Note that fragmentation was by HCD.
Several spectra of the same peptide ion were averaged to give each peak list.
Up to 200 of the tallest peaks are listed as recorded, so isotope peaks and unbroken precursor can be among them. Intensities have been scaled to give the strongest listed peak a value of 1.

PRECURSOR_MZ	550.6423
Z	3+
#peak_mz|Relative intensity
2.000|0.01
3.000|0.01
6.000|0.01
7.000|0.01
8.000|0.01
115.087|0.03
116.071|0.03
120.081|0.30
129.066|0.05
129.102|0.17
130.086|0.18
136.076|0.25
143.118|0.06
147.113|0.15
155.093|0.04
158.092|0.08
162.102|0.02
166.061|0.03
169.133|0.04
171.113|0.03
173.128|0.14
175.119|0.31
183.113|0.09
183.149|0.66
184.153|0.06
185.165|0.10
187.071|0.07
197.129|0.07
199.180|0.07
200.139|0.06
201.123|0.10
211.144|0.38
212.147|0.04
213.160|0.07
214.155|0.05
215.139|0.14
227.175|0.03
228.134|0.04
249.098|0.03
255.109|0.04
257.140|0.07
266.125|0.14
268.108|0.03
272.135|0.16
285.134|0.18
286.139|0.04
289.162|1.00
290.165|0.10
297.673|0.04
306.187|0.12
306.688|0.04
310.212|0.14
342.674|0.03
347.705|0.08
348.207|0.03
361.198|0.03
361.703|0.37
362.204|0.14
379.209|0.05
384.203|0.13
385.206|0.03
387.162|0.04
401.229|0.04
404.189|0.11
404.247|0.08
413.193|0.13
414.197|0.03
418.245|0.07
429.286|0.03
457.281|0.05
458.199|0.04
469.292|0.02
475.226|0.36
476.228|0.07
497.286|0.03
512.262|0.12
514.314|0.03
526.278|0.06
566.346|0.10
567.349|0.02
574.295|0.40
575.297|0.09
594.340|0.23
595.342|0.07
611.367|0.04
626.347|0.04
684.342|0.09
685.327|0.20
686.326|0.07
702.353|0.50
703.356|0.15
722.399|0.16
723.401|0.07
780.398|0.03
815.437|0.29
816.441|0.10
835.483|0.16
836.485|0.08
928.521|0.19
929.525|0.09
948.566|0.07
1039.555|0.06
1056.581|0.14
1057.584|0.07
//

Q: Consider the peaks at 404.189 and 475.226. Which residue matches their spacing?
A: That is a gap of 71.037, so it matches alanine (A) (residue mass 71.037).

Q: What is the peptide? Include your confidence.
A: {"PLVFHQLIQVADNR": "near certain"}

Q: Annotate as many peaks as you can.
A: immonium F (120.081); VA-CO internal (143.118); y1-NH3 (158.092); VA internal (171.113); y1 (175.119); a2 (183.149); a2 13C (184.153); LV-CO internal (185.165); AD internal (187.071); LI-CO internal (199.180); QV-CO internal (200.139); b2 (211.144); b2 13C (212.147); LV internal (213.160); LI internal (227.175); QV internal (228.134); FH-CO internal (257.140); HQ internal (266.125); y2-NH3 (272.135); FH internal (285.134); VAD internal (286.139); y2 (289.162); y2 13C (290.165); b5(2+) (297.673); b3 (310.212); y6-H2O(2+) (342.674); b6(2+) (361.703); b6(2+) 13C (362.204); HQL internal (379.209); VFH internal (384.203); VFH internal 13C (385.206); y3-NH3 (387.162); y3 (404.189); FHQ internal (413.193); QVAD internal (414.197); b7(2+) (418.245); a4 (429.286); b4 (457.281); y4-NH3 (458.199); y4 (475.226); y4 13C (476.228); LVFH internal (497.286); VFHQ internal (512.262); FHQL internal (526.278); a5 (566.346); a5 13C (567.349); y5 (574.295); y5 13C (575.297); b5 (594.340); b5 13C (595.342); y6-H2O (684.342); y6-NH3 (685.327); y6-NH3 13C (686.326); y6 (702.353); y6 13C (703.356); b6 (722.399); b6 13C (723.401); y7 (815.437); y7 13C (816.441); b7 (835.483); b7 13C (836.485); y8 (928.521); y8 13C (929.525); b8 (948.566); y9-NH3 (1039.555); y9 (1056.581); y9 13C (1057.584)